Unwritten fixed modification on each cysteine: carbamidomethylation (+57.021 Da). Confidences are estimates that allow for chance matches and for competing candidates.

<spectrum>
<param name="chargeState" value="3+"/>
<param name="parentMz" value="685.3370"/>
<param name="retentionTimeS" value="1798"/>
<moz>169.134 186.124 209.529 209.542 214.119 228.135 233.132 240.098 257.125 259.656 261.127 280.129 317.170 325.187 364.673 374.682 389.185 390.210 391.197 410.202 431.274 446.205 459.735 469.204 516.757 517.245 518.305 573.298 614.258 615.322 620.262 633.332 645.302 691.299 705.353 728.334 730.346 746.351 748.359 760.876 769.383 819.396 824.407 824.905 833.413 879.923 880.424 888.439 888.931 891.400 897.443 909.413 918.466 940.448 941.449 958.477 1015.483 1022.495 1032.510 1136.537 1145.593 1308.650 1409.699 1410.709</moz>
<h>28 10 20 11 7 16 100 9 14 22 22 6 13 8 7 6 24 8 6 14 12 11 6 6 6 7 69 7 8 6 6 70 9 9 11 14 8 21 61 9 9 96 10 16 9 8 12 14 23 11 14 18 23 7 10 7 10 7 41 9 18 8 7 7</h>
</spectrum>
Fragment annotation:
- internal NV-CO, 186.12
- internal NV, 214.12
- internal LN, 228.14
- a2, 233.13
- internal QQ, 257.13
- y5++, 259.66
- b2, 261.13
- y6++, 317.17
- b3-CH4SO, 325.19
- y7++, 374.68
- b3, 389.19
- internal YLN, 391.20
- y8++, 410.20
- y4, 431.27
- y9++, 459.74
- y10++, 516.76
- b4, 517.25
- y5, 518.31
- y11++, 573.30
- y6-H2O, 615.32
- y6, 633.33
- b5, 645.30
- y13++, 705.35
- b6-H2O, 728.33
- y7-H2O, 730.35
- b6, 746.35
- y7, 748.36
- y14-NH3++, 760.88
- y14++, 769.38
- y8, 819.40
- y15-H2O++, 824.41
- y15-NH3++, 824.91
- y15++, 833.41
- y16-H2O++, 888.44
- y16-NH3++, 888.93
- b7-H2O, 891.40
- y16++, 897.44
- b7, 909.41
- y9, 918.47
- y10-NH3, 1015.48
- b8, 1022.50
- y10, 1032.51
- b9, 1136.54
- y11, 1145.59
- y12, 1308.65
- y13, 1409.70
- y13 13C, 1410.71
Leading candidate: M(+15.99)IQQQTYLNVADN(+0.98)SGARK - near certain
Chemical formula: C85H140N26O31S; Error: -0.3 ppm; Cleavages seen: 13 of 17; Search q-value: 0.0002; Protein: Large ribosomal subunit protein uL14 (rplN, P73310); Location: 1-18

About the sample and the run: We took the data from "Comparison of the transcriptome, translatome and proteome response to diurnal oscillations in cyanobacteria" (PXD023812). The sample was prepared from Synechocystis sp. PCC 6803 substr. GT-I. Protease: trypsin. Spectra were acquired by HCD fragmentation; the instrument was Q Exactive HF.